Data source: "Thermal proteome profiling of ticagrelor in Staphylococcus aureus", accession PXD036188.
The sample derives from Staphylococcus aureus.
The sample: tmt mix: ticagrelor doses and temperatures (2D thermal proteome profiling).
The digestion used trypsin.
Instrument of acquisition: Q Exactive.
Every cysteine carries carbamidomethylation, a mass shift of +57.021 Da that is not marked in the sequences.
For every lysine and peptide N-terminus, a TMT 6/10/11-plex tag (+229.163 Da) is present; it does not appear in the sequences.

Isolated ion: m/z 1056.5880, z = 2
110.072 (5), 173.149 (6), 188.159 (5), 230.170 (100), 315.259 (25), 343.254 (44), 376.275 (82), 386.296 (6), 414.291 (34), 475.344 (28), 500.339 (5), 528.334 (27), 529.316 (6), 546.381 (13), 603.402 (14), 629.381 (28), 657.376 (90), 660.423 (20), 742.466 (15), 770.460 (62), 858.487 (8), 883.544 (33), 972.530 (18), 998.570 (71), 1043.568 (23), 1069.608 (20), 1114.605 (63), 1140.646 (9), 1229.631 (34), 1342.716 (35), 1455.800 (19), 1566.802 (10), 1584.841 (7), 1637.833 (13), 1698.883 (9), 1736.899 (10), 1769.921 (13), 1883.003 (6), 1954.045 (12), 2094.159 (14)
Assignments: 376.275 -> y1 +K | 475.344 -> y2 +V | 546.381 -> y3 +A | 603.402 -> y4 +G | 660.423 -> y5 +G | 858.487 -> y7 +N(-17.03)T | 972.530 -> y8 +N | 1043.568 -> y9 +A | 1114.605 -> y10 +A | 1229.631 -> y11 +D | 1342.716 -> y12 +L | 1455.800 -> y13 +I | 1584.841 -> y14 +E | 1698.883 -> y15 +N | 1769.921 -> y16 +A | 343.254 -> b1 +L | 414.291 -> b2 +A | 528.334 -> b3 +N | 657.376 -> b4 +E | 770.460 -> b5 +I | 883.544 -> b6 +L | 998.570 -> b7 +D | 1069.608 -> b8 +A | 1140.646 -> b9 +A | 1566.802 -> b14 | 1637.833 -> b15 +A | 1736.899 -> b16 +V | 315.259 -> a1 | 386.296 -> a2 | 500.339 -> a3 | 629.381 -> a4 | 742.466 -> a5 | 230.170 -> tag ion
Candidate sequences:
1) LANEILDAANN(-17.03)TGGAVK [60%]
2) LANEILDAAN(-17.03)NTGGAVK [15%]
These differ only in where the modification sits.
Precursor neutral mass: 2111.161 Da